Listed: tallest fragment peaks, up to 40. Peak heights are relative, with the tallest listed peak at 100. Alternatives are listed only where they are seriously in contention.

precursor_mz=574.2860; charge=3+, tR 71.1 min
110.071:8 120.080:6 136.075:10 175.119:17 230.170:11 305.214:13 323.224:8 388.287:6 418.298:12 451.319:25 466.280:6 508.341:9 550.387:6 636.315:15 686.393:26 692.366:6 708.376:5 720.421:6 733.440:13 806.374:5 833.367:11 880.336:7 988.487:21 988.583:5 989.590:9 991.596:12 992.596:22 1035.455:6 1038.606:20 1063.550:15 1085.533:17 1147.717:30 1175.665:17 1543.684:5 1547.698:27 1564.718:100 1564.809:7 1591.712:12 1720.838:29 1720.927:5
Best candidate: [TMTpro]-SEDYVDIVQGNR and a sodium ion in place of a proton (+21.982 Da), position not fixed by the fragments
Certainty: uncertain, 40%
Also possible: none close
Observed mass: 1719.836 Da
Explained peaks:
  136.075 Y immonium
  175.119 y(1)
  305.214 intact tag
  636.315 b(3)
  686.393 y(6)
  806.374 y(7)-NH3
  1035.455 b(6)
  1085.533 y(9)
  1720.838 parent

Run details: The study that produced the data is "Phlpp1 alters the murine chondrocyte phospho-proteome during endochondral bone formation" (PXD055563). The sample analysed here came from Mus musculus. Sample conditions: material: chondrocytes; extract: total protein (unenriched); fraction: 02. Digested with trypsin. Run on Orbitrap Fusion Lumos.